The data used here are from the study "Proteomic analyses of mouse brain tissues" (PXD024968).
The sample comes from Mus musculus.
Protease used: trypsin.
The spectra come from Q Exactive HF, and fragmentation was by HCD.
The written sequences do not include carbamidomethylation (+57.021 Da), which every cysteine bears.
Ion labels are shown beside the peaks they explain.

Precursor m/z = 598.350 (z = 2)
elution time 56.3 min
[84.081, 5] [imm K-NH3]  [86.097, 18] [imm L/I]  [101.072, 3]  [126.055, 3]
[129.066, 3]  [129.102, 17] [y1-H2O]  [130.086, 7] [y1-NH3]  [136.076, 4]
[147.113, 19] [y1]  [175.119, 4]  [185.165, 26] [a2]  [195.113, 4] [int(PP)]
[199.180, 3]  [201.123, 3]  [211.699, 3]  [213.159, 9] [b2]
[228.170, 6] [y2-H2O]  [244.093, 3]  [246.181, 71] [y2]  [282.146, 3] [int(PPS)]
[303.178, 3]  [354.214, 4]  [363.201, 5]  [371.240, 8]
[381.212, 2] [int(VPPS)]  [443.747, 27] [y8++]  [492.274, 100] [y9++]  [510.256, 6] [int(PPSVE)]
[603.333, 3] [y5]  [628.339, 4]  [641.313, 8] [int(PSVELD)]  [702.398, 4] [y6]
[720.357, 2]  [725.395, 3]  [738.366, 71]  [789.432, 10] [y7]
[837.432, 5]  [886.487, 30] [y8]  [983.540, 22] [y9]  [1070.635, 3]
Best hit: LVPPSVELDVK (99%)
Share of listed intensity explained: 74%; Bond coverage: 7 of 10; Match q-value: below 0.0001; From protein: Titin (Ttn, A2ASS6); Protein's organism: Mus musculus